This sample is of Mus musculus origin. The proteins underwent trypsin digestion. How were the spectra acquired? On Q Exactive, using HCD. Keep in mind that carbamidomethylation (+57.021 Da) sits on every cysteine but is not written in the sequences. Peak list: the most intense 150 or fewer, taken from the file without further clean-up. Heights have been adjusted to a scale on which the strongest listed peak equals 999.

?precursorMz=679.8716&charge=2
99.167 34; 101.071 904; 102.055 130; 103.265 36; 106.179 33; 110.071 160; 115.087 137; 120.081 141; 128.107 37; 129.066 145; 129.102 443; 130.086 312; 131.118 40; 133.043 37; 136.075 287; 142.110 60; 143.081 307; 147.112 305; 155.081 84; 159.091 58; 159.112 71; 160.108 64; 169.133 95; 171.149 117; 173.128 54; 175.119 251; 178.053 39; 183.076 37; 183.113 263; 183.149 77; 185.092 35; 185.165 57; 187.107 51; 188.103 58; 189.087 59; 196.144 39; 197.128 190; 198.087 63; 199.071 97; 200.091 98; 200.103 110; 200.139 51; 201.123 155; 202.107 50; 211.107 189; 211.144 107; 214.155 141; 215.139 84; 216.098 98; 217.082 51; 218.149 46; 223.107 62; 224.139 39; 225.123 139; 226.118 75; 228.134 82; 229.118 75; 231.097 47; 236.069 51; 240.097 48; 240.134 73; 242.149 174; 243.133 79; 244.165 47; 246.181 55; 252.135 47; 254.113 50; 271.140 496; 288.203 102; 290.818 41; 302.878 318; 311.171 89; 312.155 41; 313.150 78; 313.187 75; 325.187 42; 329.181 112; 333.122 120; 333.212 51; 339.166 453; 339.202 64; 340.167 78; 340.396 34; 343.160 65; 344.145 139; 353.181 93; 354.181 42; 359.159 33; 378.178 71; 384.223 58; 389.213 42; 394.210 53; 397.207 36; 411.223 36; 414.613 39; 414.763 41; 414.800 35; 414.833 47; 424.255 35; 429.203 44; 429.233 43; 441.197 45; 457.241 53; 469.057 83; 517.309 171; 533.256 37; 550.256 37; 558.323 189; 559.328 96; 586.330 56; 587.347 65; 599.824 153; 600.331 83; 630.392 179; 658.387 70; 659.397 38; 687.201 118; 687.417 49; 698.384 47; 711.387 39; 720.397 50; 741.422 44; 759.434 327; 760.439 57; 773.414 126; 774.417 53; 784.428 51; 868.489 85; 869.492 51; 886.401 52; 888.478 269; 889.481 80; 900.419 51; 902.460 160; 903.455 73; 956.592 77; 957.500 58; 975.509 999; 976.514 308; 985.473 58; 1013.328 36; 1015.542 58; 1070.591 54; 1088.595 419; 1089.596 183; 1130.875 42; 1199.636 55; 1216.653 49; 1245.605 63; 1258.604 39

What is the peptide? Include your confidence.
1. AAQLSEELTQLR 0.90

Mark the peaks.
  101.071 Q immonium
  102.055 E immonium
  115.087 a(2)
  143.081 b(2)
  175.119 y(1)
  254.113 b(3)-17
  271.140 b(3)
  288.203 y(2)
  311.171 int(QLS-18)
  313.187 int(AQL)
  329.181 int(QLS)
  384.223 b(4)
  517.309 y(4)
  599.824 y(10)-18^2
  600.331 y(10)-18^2 13C
  630.392 y(5)
  741.422 y(6)-18
  759.434 y(6)
  760.439 y(6) 13C
  888.478 y(7)
  889.481 y(7) 13C
  957.500 y(8)-18
  975.509 y(8)
  976.514 y(8) 13C
  1070.591 y(9)-18
  1088.595 y(9)
  1089.596 y(9) 13C
  1199.636 y(10)-17
  1216.653 y(10)

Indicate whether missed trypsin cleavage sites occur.
No site was missed.

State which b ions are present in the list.
b2, b3 and b4.

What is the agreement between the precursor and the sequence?
Calculated m/z: 679.8673; error: +6.3 ppm.

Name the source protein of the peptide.
Syncoilin (Sync, Q9EPM5), residues 270 to 281.